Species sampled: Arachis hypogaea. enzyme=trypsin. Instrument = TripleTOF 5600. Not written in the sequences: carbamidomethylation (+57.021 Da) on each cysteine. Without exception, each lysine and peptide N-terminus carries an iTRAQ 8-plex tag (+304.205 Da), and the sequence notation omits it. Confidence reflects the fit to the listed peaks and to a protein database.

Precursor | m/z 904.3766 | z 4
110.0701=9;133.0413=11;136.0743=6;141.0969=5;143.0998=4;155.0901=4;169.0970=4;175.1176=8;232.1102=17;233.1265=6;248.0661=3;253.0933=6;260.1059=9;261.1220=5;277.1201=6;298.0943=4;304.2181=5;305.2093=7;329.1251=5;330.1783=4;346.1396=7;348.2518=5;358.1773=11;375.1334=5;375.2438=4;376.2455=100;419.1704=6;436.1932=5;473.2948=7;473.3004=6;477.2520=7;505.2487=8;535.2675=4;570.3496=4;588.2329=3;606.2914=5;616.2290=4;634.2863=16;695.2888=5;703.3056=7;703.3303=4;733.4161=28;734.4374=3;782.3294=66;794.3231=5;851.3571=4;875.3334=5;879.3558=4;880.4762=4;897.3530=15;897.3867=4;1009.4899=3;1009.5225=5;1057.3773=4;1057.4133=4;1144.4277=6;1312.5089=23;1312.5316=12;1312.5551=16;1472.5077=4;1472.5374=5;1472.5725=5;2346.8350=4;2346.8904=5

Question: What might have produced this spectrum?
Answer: APPYFECVCVDTFDHCPASCN(+0.98)SCVCTR
Assignment confidence: 99%

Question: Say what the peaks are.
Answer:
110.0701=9 Imm-H;133.0413=11 Imm-C(cam);136.0743=6 Imm-Y;141.0969=5 none;143.0998=4 none;155.0901=4 none;169.0970=4 int(PA);175.1176=8 y1;232.1102=17 int(CV-CO);233.1265=6 int(PY-CO);248.0661=3 none;253.0933=6 int(DH);260.1059=9 int(CV);261.1220=5 int(PY);277.1201=6 none;298.0943=4 int(HC);304.2181=5 none;305.2093=7 whole tag;329.1251=5 int(CPA);330.1783=4 none;346.1396=7 none;348.2518=5 a1;358.1773=11 int(PPY);375.1334=5 int(CVD);375.2438=4 none;376.2455=100 b1;419.1704=6 y3-NH3;436.1932=5 y3;473.2948=7 none;473.3004=6 b2;477.2520=7 none;505.2487=8 none;535.2675=4 y4;570.3496=4 b3;588.2329=3 none;606.2914=5 none;616.2290=4 none;634.2863=16 int(PPYFE);695.2888=5 y5;703.3056=7 none;703.3303=4 none;733.4161=28 b4;734.4374=3 none;782.3294=66 y6;794.3231=5 none;851.3571=4 none;875.3334=5 none;879.3558=4 y7-H2O;880.4762=4 b5;897.3530=15 y7;897.3867=4 none;1009.4899=3 none;1009.5225=5 b6;1057.3773=4 y8;1057.4133=4 none;1144.4277=6 y9;1312.5089=23 y11;1312.5316=12 none;1312.5551=16 none;1472.5077=4 none;1472.5374=5 y12;1472.5725=5 none;2346.8350=4 none;2346.8904=5 y19

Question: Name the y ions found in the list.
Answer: y1, y3, y4, y5, y6, y7, y8, y9, y11, y12 and y19.